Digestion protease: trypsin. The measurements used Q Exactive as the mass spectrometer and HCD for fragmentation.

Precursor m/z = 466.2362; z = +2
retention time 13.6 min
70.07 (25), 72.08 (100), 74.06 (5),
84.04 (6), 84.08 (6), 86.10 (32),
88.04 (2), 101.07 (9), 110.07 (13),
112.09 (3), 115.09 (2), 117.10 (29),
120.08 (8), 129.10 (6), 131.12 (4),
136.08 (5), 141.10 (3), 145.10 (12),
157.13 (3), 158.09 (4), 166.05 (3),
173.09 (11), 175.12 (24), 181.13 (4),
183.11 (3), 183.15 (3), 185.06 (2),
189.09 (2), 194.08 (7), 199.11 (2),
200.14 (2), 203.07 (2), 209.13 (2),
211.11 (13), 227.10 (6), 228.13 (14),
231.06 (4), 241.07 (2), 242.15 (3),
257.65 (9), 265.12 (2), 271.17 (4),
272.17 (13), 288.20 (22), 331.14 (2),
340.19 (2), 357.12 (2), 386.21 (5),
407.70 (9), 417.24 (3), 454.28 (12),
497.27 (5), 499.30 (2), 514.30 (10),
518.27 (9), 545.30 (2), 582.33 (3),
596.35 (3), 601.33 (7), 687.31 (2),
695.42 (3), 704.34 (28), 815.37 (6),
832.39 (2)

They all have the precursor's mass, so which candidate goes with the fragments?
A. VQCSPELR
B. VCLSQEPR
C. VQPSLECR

A fits best. The number of matched b and y ions is 10 for A, 3 for B and 4 for C.

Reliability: very high
Explained peaks: immonium P = 70.07 | immonium V = 72.08 | immonium E-H2O = 84.04 | immonium L/I = 86.10 | immonium Q = 101.07 | immonium R-NH3 = 112.09 | y1-NH3 = 158.09 | y1 = 175.12 | internal-PE-CO = 199.11 | a2 = 200.14 | b2-NH3 = 211.11 | internal-PE = 227.10 | b2 = 228.13 | y4^2 = 257.65 | y2-NH3 = 271.17 | y2 = 288.20 | b3 = 331.14 | internal-PEL = 340.19 | y7-H2O^2 = 407.70 | y3 = 417.24 | y4-NH3 = 497.27 | y4 = 514.30 | y5 = 601.33 | y6-NH3 = 687.31 | y6 = 704.34 | y7-NH3 = 815.37 | y7 = 832.39